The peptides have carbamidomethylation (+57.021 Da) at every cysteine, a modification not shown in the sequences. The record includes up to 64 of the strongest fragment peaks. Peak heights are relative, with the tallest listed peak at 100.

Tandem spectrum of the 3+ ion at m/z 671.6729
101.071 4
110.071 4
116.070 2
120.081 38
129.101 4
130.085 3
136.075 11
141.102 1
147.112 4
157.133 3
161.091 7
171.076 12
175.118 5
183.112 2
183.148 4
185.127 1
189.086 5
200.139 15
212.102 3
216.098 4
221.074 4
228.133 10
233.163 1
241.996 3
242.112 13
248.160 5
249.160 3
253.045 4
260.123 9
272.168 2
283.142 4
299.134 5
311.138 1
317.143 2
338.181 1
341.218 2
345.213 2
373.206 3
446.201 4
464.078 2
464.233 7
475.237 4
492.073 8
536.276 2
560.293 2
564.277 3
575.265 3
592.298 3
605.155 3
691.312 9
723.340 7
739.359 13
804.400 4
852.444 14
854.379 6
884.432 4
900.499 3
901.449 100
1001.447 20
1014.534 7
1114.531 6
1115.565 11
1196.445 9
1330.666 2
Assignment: TSALYFSQTIPISEHYR (0.99)
Modifications: none; Molecular formula: C92H137N23O28; Theoretical neutral mass: 2012.0003 Da; Mass error: -1.7 ppm; Bonds covered: 11 of 16; Protein: tRNA-queuosine alpha-mannosyltransferase (GTDC1, Q4AE62); Precursor neutral mass: 2011.997 Da
Interpreted peaks:
101.071 → imm. Q
110.071 → imm. H
120.081 → imm. F
136.075 → imm. Y
157.133 → int AL-CO
161.091 → a2
171.076 → b2-H2O
175.118 → y1
185.127 → int AL
189.086 → b2
216.098 → int SQ
242.112 → b3-H2O
260.123 → b3
283.142 → int YF-CO
299.134 → int SQT-H2O
311.138 → int YF
317.143 → int SQT
338.181 → y2
345.213 → a4
373.206 → b4
475.237 → y3
564.277 → int PISEH
691.312 → y5
804.400 → y6
884.432 → y7-NH3
901.449 → y7
1014.534 → y8
1330.666 → y11

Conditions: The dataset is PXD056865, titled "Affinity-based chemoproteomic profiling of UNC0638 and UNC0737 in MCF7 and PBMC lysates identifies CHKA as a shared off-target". In terms of species, the sample is from Homo sapiens. Affinity-based chemoproteomics was used to find protein targets of the G9a/GLP inhibitor UNC0638 and its inactive control UNC0737. A biotinylated UNC0638 analogue on streptavidin beads enriched binders from MCF7 or PBMC lysates pre-incubated with DMSO, UNC0638 or UNC0737 as competitors. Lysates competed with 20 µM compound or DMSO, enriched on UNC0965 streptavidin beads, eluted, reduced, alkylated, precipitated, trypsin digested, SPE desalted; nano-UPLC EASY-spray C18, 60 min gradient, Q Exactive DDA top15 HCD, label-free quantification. Sample details: strain: peripheral blood mononuclear cells; material: whole cell lysate; extract: affinity pull-down on immobilised UNC0965 (biotinylated UNC0638). The enzyme used for digestion was trypsin. Acquisition was done on Q Exactive. Fragments with a clear isotope pattern were recalculated as singly charged ions.